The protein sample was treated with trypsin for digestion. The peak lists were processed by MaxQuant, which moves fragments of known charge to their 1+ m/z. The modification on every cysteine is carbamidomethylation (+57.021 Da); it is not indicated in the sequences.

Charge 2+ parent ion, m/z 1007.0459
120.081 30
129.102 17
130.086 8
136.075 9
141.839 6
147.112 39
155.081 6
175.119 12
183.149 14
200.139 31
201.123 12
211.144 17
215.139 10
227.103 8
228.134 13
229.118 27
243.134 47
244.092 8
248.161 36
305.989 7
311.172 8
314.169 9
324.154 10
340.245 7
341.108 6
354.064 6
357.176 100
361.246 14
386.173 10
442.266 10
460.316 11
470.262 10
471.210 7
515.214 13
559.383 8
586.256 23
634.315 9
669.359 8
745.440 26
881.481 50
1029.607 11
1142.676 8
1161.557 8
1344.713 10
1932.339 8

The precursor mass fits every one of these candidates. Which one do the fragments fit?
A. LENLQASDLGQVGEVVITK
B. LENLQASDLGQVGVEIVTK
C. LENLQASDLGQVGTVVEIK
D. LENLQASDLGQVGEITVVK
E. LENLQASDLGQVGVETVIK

A, i.e. LENLQASDLGQVGEVVITK. In terms of matched b and y ions, the counts are 13 for A, 11 for B, 9 for C, 10 for D and 10 for E.

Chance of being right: 0.99
Assigned peaks:
  357.176 b3
  243.134 b2
  147.112 y1
  248.161 y2
  200.139 internal NL-CO
  229.118 internal DL
  745.440 y7
  129.102 y1-H2O
  361.246 y3
  228.134 internal NL
  201.123 internal DL-CO
  1029.607 y10
  460.316 y4
  1344.713 y13
  215.139 a2
  470.262 b4
  442.266 a4
  244.092 internal EN
  559.383 y5
  1142.676 y11
  669.359 b6
  130.086 y1-NH3